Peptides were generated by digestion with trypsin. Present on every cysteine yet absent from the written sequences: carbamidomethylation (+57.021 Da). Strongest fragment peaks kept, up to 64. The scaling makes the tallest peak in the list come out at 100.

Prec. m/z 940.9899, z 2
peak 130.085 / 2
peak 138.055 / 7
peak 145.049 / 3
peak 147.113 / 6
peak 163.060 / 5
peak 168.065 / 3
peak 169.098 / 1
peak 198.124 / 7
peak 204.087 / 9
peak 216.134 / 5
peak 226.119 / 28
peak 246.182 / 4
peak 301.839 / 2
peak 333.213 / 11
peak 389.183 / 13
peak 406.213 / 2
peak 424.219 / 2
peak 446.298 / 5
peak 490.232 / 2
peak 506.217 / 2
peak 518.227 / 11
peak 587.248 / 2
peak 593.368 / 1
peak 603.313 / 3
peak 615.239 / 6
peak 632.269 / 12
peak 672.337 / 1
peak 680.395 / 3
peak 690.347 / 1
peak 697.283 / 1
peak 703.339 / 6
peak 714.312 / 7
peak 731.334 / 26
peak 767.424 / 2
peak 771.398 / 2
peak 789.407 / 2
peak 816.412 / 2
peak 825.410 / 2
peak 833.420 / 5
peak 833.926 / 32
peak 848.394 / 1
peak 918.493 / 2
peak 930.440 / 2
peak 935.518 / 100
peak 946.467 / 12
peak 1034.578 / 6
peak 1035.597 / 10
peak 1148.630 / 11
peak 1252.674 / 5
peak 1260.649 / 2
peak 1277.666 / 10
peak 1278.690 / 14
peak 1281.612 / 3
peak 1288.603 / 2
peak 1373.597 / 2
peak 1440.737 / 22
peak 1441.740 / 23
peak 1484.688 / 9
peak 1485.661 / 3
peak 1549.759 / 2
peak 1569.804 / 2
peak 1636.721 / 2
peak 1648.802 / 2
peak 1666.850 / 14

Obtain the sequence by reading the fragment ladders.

The precursor sits at m/z 940.9899 with charge 2+, so the neutral mass is 1879.965 Da.

y series read C-terminus first; origin at water plus a proton (19.018):
y1 147.113: +128.095 = K
y2 246.182: +99.069 = V
y3 333.213: +87.031 = S
y4 446.298: +113.085 = L/I
y5 593.368: +147.070 = F
y6 680.395: +87.027 = S
y7 767.424: +87.029 = S
y9 935.518: +168.094 = a gap consistent with A + P
y10 1034.578: +99.060 = V
y11 1148.630: +114.052 = N
y12 1277.666: +129.036 = E
y13 1440.737: +163.071 = Y
Mass difference, last y ion to MH+: 440.24 = an unresolved gap

b series (read from the N-terminus; start 1.007, a proton):
b2 216.134: +215.127 = a gap consistent with K + S
b? 946.467: +730.333 = an unresolved gap
b? 1288.603: +342.136 = an unresolved gap

Between the cleavages of b 216.134 and y 1440.737, by the precursor mass: 225.11 = a gap consistent with P + Q

From these steps alone: (215.127 Da)(225.11 Da)YENV(168.094 Da)SSFLSVK. L = Leu or Ile.

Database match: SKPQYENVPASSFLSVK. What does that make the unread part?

215.127: SK, 215.127 by calculation
225.11: PQ, 225.111 by calculation
168.094: PA, 168.090 by calculation
The peptide's calculated mass is 1879.968 Da.

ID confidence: confident
Annotation: y9 = 935.518 | internal PQ = 226.119 | internal PQYENV = 731.334 | y13 isotope = 1441.740 | y13 = 1440.737 | internal PQY = 389.183 | b8 = 946.467 | internal PQYEN = 632.269 | y11 = 1148.630 | y3 = 333.213 | internal PQYE = 518.227 | y12 = 1277.666 | b2-H2O = 198.124 | y1 = 147.113 | y10 = 1034.578 | b2 = 216.134 | y4 = 446.298 | y15++ = 833.420 | y2 = 246.182 | internal PASSFL = 603.313 | y6 = 680.395 | y1-NH3 = 130.085 | b12 = 1288.603 | y7 = 767.424 | b4-NH3 = 424.219 | y9-NH3 = 918.493 | y12-NH3 = 1260.649 | internal PASSF = 490.232 | y15-NH3 = 1648.802 | y5 = 593.368 | internal PA = 169.098